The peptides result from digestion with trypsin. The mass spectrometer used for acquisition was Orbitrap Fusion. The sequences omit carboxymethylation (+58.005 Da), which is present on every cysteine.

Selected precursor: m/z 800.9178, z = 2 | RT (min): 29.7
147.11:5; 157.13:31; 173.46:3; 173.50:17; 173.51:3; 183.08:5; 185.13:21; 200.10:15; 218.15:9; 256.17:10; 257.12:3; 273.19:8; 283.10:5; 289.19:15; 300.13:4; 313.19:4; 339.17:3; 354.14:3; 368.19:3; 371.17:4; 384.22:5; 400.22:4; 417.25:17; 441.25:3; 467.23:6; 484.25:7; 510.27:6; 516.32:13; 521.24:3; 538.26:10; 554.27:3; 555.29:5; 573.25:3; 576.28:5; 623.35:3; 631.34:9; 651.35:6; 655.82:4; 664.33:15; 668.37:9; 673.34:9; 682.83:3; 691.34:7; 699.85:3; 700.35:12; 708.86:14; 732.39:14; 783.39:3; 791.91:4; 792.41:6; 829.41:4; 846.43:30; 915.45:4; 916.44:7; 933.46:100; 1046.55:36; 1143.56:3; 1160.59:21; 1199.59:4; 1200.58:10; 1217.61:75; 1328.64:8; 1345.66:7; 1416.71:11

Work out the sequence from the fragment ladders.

The precursor appears at m/z 800.9178 with charge 2+; its neutral mass is 1599.821 Da.

The y-ion series, read from the C-terminus, with a start of 19.018 (water plus a proton):
y1 147.11: +128.09 = K
y2 218.15: +71.04 = A
y3 289.19: +71.04 = A
y4 417.25: +128.06 = Q
y5 516.32: +99.07 = V
y6 631.34: +115.02 = D
y7 732.39: +101.05 = T
y8 846.43: +114.04 = N
y9 933.46: +87.03 = S
y10 1046.55: +113.09 = L/I
y11 1160.59: +114.04 = N
y12 1217.61: +57.02 = G
y13 1345.66: +128.05 = Q
y14 1416.71: +71.05 = A
MH+ minus the last y ion: 184.12 = a gap that could be A + L/I

b series, N-terminal residue first, counted from a proton (1.007):
b2 185.13: +184.12 = a gap that could be A + L/I
b3 256.17: +71.04 = A
b4 384.22: +128.05 = Q
b5 441.25: +57.03 = G
b6 555.29: +114.04 = N
b7 668.37: +113.08 = L/I

Putting the steps together: {184.12}AQGNLSNTDVQAAK. This is not a full sequence. Leu and Ile weigh the same, so both are written L.

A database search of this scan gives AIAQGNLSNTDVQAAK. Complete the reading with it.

184.12 Da is AI, whose residues add up to 184.121.
Calculated mass 1599.822 Da; observed 1599.821 Da.

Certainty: 0.99
Fragment annotation: y1 at 147.11, a2 at 157.13, b2 at 185.13, internal AQ at 200.10, y2 at 218.15, b3 at 256.17, internal AQG at 257.12, y3 at 289.19, internal QGN at 300.13, internal IAQ at 313.19, internal AQGN at 371.17, b4 at 384.22, y4-17 at 400.22, y4 at 417.25, b5 at 441.25, y5 at 516.32, b6-17 at 538.26, b6 at 555.29, y6 at 631.34, b7-17 at 651.35, y13-18^2 at 664.33, b7 at 668.37, y13^2 at 673.34, y14-18^2 at 699.85, y14-17^2 at 700.35, y14^2 at 708.86, y7 at 732.39, precursor-18^2 at 791.91, precursor-17^2 at 792.41, y8-17 at 829.41, y8 at 846.43, y9-18 at 915.45, y9-17 at 916.44, y9 at 933.46, y10 at 1046.55, y11-17 at 1143.56, y11 at 1160.59, y12-17 at 1200.58, y12 at 1217.61, y13-17 at 1328.64, y13 at 1345.66, y14 at 1416.71